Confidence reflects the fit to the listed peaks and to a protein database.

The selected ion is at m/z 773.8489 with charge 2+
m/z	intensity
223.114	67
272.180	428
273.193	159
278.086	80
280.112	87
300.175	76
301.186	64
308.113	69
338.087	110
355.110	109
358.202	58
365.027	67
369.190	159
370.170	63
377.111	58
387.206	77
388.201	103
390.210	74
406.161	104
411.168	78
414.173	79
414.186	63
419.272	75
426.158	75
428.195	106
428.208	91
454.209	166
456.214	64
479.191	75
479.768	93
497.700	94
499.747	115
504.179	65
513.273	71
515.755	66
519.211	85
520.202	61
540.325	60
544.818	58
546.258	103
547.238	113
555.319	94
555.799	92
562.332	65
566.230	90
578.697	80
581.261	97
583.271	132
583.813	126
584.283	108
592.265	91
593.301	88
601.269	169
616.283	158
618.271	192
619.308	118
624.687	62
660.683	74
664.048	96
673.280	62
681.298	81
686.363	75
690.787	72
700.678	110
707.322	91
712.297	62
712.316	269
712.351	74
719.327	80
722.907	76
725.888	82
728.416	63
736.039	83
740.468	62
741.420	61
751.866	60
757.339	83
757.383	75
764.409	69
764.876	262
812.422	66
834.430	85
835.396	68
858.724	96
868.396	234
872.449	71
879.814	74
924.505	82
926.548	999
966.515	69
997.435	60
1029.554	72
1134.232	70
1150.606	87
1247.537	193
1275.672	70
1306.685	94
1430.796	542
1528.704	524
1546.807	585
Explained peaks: 272.180: a_2 | 300.175: b_2 | 369.190: b_3-H2O | 387.206: b_3 | 454.209: y_3 | 566.230: y_4-NH3 | 712.297: y_5 | 835.396: b_7 | 868.396: y_7 | 997.435: y_8 | 1247.537: y_10
What it could be:
1. WLSYEGVEEFC(+57.02)K (90%)
Mods: carbamidomethylation on C11 | Chemical formula: C71H99N15O22S | Mass error: +1.5 ppm | Matched intensity: 14% | Cleavages seen: 6 of 11 | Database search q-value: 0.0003 | Observed mass: 1545.683 Da | Residues whose order the peaks leave open: W1-L2, G6-V7, F10-K12

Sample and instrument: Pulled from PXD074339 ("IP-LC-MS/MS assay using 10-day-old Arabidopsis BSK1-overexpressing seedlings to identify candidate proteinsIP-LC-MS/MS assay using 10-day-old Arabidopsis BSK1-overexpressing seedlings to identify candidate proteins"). The sample material stems from Arabidopsis thaliana. Conditions of this sample: material: seedlings; time: 10 days; extract: anti-GFP immunoprecipitation. The proteins underwent trypsin digestion. Instrument: timsTOF Pro, CID.